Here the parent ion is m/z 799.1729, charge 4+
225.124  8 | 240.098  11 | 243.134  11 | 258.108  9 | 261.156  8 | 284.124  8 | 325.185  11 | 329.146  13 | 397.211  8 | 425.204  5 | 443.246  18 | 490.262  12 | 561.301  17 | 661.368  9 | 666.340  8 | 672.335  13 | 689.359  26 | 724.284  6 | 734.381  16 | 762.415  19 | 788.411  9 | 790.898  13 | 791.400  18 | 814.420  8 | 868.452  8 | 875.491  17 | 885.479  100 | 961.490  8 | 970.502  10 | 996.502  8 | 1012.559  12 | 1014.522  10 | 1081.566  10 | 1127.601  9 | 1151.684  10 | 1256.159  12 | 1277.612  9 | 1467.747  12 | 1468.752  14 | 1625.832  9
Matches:
* ELAEQLGLSTGEKEKLPGE[+57.0215]LEPVQATQNK: less likely, 35%
Observed mass: 3192.662 Da
Ion assignments: 225.124 = b2-H2O | 240.098 = int(EQ-H2O) | 243.134 = b2 | 258.108 = int(EQ) | 261.156 = y2 | 325.185 = int(PVQ) | 329.146 = int(AEQ) | 425.204 = b4-H2O | 443.246 = y8 2+ | 490.262 = y4 | 561.301 = y5 | 666.340 = b6-H2O | 672.335 = y6-NH3 | 689.359 = y6 | 734.381 = y13 2+ | 868.452 = y8-NH3 | 885.479 = y8 | 1014.522 = y9 | 1127.601 = y10 | 1467.747 = y13 | 1468.752 = y13 M+1

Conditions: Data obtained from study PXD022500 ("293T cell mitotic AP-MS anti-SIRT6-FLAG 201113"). The sample was sourced from Homo sapiens. Conditions of this sample: strain: HEK293T; material: cells; treatment: paclitaxel (mitotic arrest); time: mitosis; medium: DMEM with 10% fetal bovine serum; extract: anti-FLAG immunoprecipitation, in-gel digest. Digested with trypsin. Instrument: Q Exactive HF; fragmentation: HCD.